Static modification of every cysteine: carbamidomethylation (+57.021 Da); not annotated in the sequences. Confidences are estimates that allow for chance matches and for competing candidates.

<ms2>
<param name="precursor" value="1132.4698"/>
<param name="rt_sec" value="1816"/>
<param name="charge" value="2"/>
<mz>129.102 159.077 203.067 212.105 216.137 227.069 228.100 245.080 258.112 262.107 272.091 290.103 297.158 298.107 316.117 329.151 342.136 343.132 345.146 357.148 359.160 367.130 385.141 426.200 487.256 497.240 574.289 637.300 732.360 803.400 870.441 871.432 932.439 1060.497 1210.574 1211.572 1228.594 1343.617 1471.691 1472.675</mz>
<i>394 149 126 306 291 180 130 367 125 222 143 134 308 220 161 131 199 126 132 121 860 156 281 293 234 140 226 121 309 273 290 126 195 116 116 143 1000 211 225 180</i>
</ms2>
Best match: EDASSDSTGADPAQEAGTSKPNE, 99%
Mods: none; Molecular formula: C88H138N26O44; Monoisotopic mass: 2262.9360 Da; Precursor error: -4.8 ppm; Share of listed intensity explained: 83%; From protein: Extracellular glycoprotein lacritin (LACRT, Q9GZZ8); Protein's organism: Homo sapiens; Neutral mass: 2262.925 Da
Assignments: int AS = 159.077; int SD = 203.067; int PN = 212.105; int SK = 216.137; b2-H2O = 227.069; b2 = 245.080; int QE = 258.112; y2 = 262.107; int SSD-H2O = 272.091; int SSD = 290.103; int PAQ = 297.158; b3-H2O = 298.107; b3 = 316.117; int AQE = 329.151; y3-NH3 = 342.136; int TGAD = 345.146; y3 = 359.160; b4-H2O = 385.141; int PAQE = 426.200; y4 = 487.256; int PAQEA = 497.240; y5 = 574.289; y7 = 732.360; y8 = 803.400; y9 = 932.439; y10 = 1060.497; y12-H2O = 1210.574; y12-NH3 = 1211.572; y12 = 1228.594; y13 = 1343.617; y15 = 1471.691

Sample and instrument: The sample is from Homo sapiens. Recorded for this sample: material: tear fluid; extract: endogenous peptides (10 kDa filtrate). The peptides under study were measured in the absence of a protease digestion step. MS instrument: Orbitrap Eclipse | fragmentation: HCD.